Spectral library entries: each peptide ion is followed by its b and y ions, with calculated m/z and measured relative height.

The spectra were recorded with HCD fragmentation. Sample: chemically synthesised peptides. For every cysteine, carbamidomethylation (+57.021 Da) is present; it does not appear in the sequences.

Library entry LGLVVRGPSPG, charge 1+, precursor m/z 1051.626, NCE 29
{638.435, 1.00} [b6];
{383.265, 0.21} [b4];
{695.456, 0.21} [b7];
{284.197, 0.18} [b3];
{414.198, 0.14} [y5];
{173.092, 0.13} [y2];
{482.334, 0.12} [b5];
{879.541, 0.10} [b9]

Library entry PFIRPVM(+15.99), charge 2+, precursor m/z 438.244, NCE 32
{778.428, 1.00} [y6];
{631.360, 0.89} [y5];
{245.128, 0.29} [b2];
{166.053, 0.27} [y1];
{518.276, 0.23} [y4];
{362.174, 0.16} [y3];
{514.314, 0.08} [b4];
{710.435, 0.07} [b6];
{306.187, 0.04} [b5++];
{265.122, 0.03} [y2];
{257.660, 0.02} [b4++];
{355.721, 0.02} [b6++];
{358.213, 0.02} [b3];
{611.366, 0.02} [b5]

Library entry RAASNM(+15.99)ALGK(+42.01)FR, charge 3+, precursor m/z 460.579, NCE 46
{500.258, 1.00} [b5];
{549.314, 0.55} [y4];
{175.119, 0.34} [y1];
{662.398, 0.23} [y5];
{367.221, 0.17} [y6++];
{386.215, 0.17} [b4];
{647.293, 0.10} [b6];
{299.183, 0.09} [b3];
{322.187, 0.09} [y2];
{733.436, 0.08} [y6];
{324.150, 0.07} [b6++];
{492.293, 0.05} [y3];
{718.330, 0.02} [b7]

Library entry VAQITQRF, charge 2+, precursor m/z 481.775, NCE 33
{551.294, 1.00} [y4];
{664.378, 0.92} [y5];
{792.436, 0.67} [y6];
{863.473, 0.40} [y7];
{171.113, 0.29} [b2];
{299.171, 0.28} [b3];
{450.246, 0.20} [y3];
{166.086, 0.17} [y1];
{322.187, 0.10} [y2];
{276.150, 0.03} [y4++];
{513.303, 0.02} [b5]

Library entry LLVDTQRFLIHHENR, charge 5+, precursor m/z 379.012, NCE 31
{555.263, 1.00} [y4];
{278.135, 0.80} [y4++];
{522.603, 0.62} [y12+++];
{346.665, 0.55} [y5++];
{418.204, 0.46} [y3];
{289.162, 0.35} [y2];
{484.260, 0.33} [y11+++];
{692.322, 0.32} [y5];
{227.175, 0.22} [b2];
{555.625, 0.21} [y13+++];
{175.119, 0.16} [y1];
{450.578, 0.11} [y10+++];
{403.207, 0.08} [y6++];
{783.400, 0.08} [y12++];
{973.547, 0.07} [b8];
{533.283, 0.06} [y8++];
{725.887, 0.05} [y11++];
{805.406, 0.05} [y6];
{407.892, 0.04} [y9+++];
{459.749, 0.03} [y7++];
{611.334, 0.03} [y9++];
{326.244, 0.02} [b3];
{441.271, 0.02} [b4];
{542.318, 0.01} [b5]

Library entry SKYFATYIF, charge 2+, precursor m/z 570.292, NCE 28
{861.414, 1.00} [b7];
{166.086, 0.89} [y1];
{974.498, 0.38} [b8];
{279.170, 0.31} [y2];
{698.351, 0.26} [b6];
{216.134, 0.10} [b2];
{597.303, 0.08} [b5];
{379.198, 0.06} [b3];
{526.266, 0.06} [b4];
{431.211, 0.05} [b7++];
{442.234, 0.03} [y3]

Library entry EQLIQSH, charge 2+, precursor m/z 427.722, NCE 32
{243.109, 1.00} [y2];
{156.077, 0.95} [y1];
{484.251, 0.64} [y4];
{371.167, 0.58} [y3];
{597.336, 0.49} [y5];
{258.108, 0.27} [b2];
{242.629, 0.05} [y4++];
{299.171, 0.03} [y5++]

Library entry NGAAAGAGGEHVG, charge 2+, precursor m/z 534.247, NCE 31
{683.311, 1.00} [y8];
{754.348, 0.75} [y9];
{314.146, 0.51} [b4];
{825.385, 0.42} [y10];
{243.109, 0.41} [b3];
{555.252, 0.33} [y6];
{385.183, 0.25} [b5];
{172.072, 0.24} [b2];
{312.167, 0.20} [y3];
{626.289, 0.20} [y7];
{442.204, 0.07} [b6];
{498.231, 0.06} [y5];
{627.284, 0.05} [b9];
{377.678, 0.04} [y9++];
{513.242, 0.04} [b7];
{175.108, 0.02} [y2];
{413.196, 0.02} [y10++];
{441.209, 0.02} [y4];
{893.386, 0.02} [b11];
{896.422, 0.02} [y11];
{447.197, 0.01} [b11++];
{477.225, 0.01} [y12++];
{953.444, 0.01} [y12]

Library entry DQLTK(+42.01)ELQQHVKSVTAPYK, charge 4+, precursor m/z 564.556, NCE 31
{244.093, 1.00} [b2];
{633.683, 0.81} [y16+++];
{814.444, 0.79} [y14++];
{407.229, 0.59} [y3];
{749.922, 0.57} [y13++];
{899.497, 0.51} [y15++];
{600.000, 0.40} [y15+++];
{671.377, 0.40} [y17+++];
{147.113, 0.37} [y1];
{565.322, 0.32} [y10++];
{765.414, 0.24} [y7];
{693.380, 0.21} [y12++];
{893.509, 0.21} [y8];
{500.284, 0.18} [y13+++];
{579.314, 0.18} [y5];
{950.020, 0.18} [y16++];
{357.177, 0.16} [b3];
{478.266, 0.16} [y4];
{992.578, 0.08} [y9];
{629.351, 0.06} [y11++];
{1129.636, 0.05} [y10]

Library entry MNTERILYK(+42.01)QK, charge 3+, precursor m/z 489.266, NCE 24
{667.875, 1.00} [y10++];
{610.854, 0.64} [y9++];
{608.340, 0.12} [y4];
{246.091, 0.07} [b2];
{560.330, 0.07} [y8++];
{445.277, 0.04} [y3];
{721.424, 0.03} [y5];
{745.366, 0.03} [b6];
{373.187, 0.02} [b6++];
{495.808, 0.02} [y7++];
{147.113, 0.01} [y1];
{275.171, 0.01} [y2];
{316.645, 0.01} [b5++];
{347.138, 0.01} [b3];
{429.729, 0.01} [b7++];
{632.282, 0.01} [b5]

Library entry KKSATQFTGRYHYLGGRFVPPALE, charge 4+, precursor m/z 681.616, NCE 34
{148.060, 1.00} [y1];
{129.102, 0.84} [b2++];
{821.773, 0.56} [b22+++];
{261.145, 0.47} [y2];
{733.392, 0.47} [b19+++];
{1104.571, 0.24} [y19++];
{765.743, 0.22} [b20+++];
{798.094, 0.16} [b21+++];
{257.197, 0.15} [b2];
{526.287, 0.13} [y5];
{703.370, 0.12} [b12++];
{823.089, 0.12} [y22+++];
{700.369, 0.10} [b18+++];
{728.391, 0.08} [y13++];
{429.234, 0.06} [y4];
{859.468, 0.06} [b23+++];
{651.346, 0.05} [b17+++];
{784.902, 0.05} [b13++];
{1099.584, 0.04} [b19++];
{1232.156, 0.04} [b22++];
{344.229, 0.03} [b3];
{415.266, 0.03} [b4];
{469.249, 0.03} [b12+++];
{540.284, 0.03} [y14+++];
{644.373, 0.03} [b6];
{841.444, 0.03} [b14++];
{1042.568, 0.03} [y10];
{553.309, 0.02} [b10++];
{561.298, 0.02} [b14+++]

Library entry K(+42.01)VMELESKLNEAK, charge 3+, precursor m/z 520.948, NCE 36
{147.113, 1.00} [y1];
{789.446, 0.90} [y7];
{218.150, 0.75} [y2];
{574.320, 0.61} [y5];
{270.181, 0.60} [b2];
{918.489, 0.60} [y8];
{1031.573, 0.56} [y9];
{516.290, 0.50} [y9++];
{646.332, 0.49} [y11++];
{1160.616, 0.40} [y10];
{580.812, 0.29} [y10++];
{461.235, 0.25} [y4];
{395.227, 0.16} [y7++];
{401.222, 0.12} [b3];
{695.866, 0.11} [y12++];
{702.414, 0.11} [y6]